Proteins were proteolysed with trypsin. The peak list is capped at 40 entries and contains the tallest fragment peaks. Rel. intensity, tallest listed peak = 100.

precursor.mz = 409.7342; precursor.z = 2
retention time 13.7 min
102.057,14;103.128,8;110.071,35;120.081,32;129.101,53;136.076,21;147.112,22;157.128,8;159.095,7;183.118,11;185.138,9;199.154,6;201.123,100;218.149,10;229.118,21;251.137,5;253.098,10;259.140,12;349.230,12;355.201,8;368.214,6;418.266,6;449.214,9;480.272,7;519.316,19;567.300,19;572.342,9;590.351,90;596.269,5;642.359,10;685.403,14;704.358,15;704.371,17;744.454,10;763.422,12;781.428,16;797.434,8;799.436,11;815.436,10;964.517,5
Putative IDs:
1) DLATSIAK | very strong, 99%
Mods: none
Calculated mass: 817.4545 Da
Explained intensity: 47%
Cleavages seen: 5 of 7
Precursor neutral mass: 817.454 Da
Identified fragments: y1-H2O+ at 129.101; y1+ at 147.112; a2+ at 201.123; y2+ at 218.149; b2+ at 229.118; y4+ at 418.266; y5+ at 519.316; y6-H2O+ at 572.342; y6+ at 590.351
Probably co-isolated: HDLTEAFLHSHPAR (4+), giving y5+ at 567.300; b5+ at 596.269; y6+ at 704.358; y8+ at 964.517